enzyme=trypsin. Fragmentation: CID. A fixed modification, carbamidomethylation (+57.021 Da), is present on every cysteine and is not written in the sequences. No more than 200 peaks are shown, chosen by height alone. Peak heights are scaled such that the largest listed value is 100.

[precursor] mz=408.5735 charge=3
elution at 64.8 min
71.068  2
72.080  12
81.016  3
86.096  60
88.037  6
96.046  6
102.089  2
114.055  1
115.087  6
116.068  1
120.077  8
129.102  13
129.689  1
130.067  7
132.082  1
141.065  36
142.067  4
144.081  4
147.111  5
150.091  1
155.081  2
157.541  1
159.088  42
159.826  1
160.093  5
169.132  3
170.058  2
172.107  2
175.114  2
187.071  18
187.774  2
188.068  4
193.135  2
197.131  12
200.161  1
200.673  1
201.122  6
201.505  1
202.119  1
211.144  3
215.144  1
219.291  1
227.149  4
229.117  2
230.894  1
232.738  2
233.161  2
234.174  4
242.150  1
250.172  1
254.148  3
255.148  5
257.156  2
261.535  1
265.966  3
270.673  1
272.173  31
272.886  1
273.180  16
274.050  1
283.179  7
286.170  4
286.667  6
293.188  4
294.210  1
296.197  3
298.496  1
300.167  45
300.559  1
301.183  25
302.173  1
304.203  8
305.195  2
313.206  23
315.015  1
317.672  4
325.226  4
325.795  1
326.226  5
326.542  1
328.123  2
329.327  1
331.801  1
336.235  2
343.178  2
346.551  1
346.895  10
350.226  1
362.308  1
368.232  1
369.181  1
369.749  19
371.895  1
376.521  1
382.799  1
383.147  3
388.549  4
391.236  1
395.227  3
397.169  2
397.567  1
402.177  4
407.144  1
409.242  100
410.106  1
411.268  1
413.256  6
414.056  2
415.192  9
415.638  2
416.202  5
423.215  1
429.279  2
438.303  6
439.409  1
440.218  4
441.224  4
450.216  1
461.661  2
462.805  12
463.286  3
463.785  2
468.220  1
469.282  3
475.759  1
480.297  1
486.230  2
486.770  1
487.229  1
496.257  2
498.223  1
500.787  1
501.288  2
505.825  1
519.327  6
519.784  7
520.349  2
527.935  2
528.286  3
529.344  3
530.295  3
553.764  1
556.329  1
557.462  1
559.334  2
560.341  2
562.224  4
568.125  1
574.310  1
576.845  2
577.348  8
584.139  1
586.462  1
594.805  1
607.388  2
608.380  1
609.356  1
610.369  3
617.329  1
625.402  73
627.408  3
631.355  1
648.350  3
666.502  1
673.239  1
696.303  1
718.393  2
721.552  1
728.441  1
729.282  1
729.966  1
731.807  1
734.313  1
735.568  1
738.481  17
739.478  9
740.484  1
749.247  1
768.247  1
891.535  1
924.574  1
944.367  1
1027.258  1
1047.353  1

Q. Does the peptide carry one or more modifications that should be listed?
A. Negative.

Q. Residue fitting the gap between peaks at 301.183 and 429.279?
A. The gap is 128.096, which matches lysine (K), residue mass 128.095.

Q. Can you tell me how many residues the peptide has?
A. It contains 11 residues.

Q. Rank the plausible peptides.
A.
- ADLWLPVKPGK (prob. 0.90)

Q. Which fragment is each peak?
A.
y(6): 625.402
L/I immonium: 86.096
y(3): 301.183
y(6) 2+: 313.206
y(7) 2+: 369.749
b(2): 187.071
y(7): 738.481
y(1)-H2O: 129.102
V immonium: 72.080
y(7) M+1: 739.478
y(9) 2+: 519.327
internal LPVK: 438.303
internal LWL: 413.256
y(1): 147.111
b(10)-H2O 2+: 530.295
b(4): 486.230
y(10) 2+: 576.845
y(4): 429.279
y(6)-NH3: 608.380
y(4)-H2O: 411.268
y(8): 924.574
y(7) M+2: 740.484
b(4)-H2O: 468.220
y(4) 2+: 215.144